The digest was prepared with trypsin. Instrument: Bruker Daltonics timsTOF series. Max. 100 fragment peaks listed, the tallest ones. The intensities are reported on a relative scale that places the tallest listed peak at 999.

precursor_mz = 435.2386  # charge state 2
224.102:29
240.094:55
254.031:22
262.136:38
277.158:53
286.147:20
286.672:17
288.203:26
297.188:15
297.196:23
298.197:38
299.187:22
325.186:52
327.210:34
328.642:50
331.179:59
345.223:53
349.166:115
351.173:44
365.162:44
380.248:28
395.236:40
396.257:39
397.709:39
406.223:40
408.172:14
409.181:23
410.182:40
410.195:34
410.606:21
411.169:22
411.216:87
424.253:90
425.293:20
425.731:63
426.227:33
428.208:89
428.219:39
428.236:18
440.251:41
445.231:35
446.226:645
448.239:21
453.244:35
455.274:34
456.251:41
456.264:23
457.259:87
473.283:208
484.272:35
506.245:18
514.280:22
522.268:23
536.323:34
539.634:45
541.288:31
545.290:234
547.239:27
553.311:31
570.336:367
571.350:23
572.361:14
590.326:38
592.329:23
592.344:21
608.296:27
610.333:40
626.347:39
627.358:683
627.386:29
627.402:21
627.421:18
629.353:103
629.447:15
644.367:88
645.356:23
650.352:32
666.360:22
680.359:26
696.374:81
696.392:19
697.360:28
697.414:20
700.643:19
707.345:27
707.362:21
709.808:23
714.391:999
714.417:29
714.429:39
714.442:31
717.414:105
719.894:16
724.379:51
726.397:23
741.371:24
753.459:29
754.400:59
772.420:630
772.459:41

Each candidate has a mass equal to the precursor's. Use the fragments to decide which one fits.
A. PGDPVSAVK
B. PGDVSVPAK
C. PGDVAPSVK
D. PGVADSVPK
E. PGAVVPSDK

Candidate E. A count of matched b and y ions gives 1 for A, 1 for B, 1 for C, 3 for D and 8 for E.

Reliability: 99%
What each peak is:
y2: 262.136
y3: 349.166
y4: 446.226
y5: 545.290
y6: 644.367
y8: 772.420
b4: 325.186
b5: 424.253
y4-H2O: 428.219
y6-H2O: 626.347
y8-H2O: 754.400
b7-H2O: 590.326
a5: 396.257
parent-H2O^2: 426.227